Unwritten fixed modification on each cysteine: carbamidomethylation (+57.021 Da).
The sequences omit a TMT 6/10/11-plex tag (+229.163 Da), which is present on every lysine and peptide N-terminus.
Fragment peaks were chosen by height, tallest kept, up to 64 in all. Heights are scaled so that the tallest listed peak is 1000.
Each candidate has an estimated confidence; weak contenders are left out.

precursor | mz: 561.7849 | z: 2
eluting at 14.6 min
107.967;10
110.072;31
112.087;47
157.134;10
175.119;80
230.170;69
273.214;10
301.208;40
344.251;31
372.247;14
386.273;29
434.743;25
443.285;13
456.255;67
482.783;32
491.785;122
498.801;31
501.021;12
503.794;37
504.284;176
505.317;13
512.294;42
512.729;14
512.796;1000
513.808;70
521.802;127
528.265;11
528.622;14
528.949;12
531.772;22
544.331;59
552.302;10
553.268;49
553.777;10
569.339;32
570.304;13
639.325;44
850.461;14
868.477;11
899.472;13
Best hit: RS[Phospho]NPPSR, 0.95
Modified residues: phosphorylation on S2
Chemical formula: C40[13C]4H77N15[15N]O16P
Bonds covered: 4 of 6
Protein match: Gap junction beta-1 protein (Gjb1, P28230)
Position in protein: 224-230
Observed mass: 1121.555 Da
Residues whose order the peaks leave open: P4-S6
Fragment matches: 512.796: p-H3PO4++ | 175.119: y(1) | 230.170: whole tag | 456.255: y(4) | 553.268: b(2) | 112.087: R-NH3 immonium | 639.325: a(3) | 569.339: b(3)-H3PO4 | 386.273: b(1) | 850.461: b(6)-H3PO4 | 570.304: y(5)

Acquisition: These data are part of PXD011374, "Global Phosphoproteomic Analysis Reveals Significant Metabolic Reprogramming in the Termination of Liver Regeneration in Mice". Origin (species): Mus musculus. Enzymatic digestion was performed using trypsin. For these measurements the instrument was Q Exactive Plus and fragmentation was done by HCD.